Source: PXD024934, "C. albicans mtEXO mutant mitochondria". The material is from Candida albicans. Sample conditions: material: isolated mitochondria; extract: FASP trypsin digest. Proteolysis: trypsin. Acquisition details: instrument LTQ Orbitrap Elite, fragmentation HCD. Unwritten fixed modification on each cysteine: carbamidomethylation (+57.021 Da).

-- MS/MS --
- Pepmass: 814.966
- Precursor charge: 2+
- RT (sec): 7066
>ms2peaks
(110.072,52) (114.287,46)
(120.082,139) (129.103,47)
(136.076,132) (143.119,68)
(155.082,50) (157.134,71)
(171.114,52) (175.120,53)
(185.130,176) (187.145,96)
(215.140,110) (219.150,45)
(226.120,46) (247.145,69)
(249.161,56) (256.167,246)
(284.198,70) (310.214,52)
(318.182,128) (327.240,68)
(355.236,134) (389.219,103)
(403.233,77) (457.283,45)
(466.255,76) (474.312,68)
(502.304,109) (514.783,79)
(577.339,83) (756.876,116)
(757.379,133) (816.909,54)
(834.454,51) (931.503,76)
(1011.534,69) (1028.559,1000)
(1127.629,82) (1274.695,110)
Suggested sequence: ALAVFVPPPSLQAYR
Chance of being right: 99%
Monoisotopic mass: 1627.9086 Da
Explained intensity: 73%
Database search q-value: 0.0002
Species: Candida albicans
Measured neutral mass: 1627.917 Da
Residues whose order the peaks leave open: A1-L2, P9-Y14
Fragment ions:
  1028.559 y9
  256.167 b3
  185.130 b2
  120.082 immonium F
  355.236 b4
  136.076 immonium Y
  318.182 int. AVF
  1274.695 y11
  502.304 b5
  1127.629 y10
  514.783 y9++
  931.503 y8
  466.255 y8++
  157.134 a2
  284.198 int. LAV
  1011.534 y9-NH3
  247.145 int. VF
  143.119 int. AV-CO
  327.240 a4
  474.312 a5
  175.120 y1
  171.114 int. AV
  834.454 y7
  219.150 int. VF-CO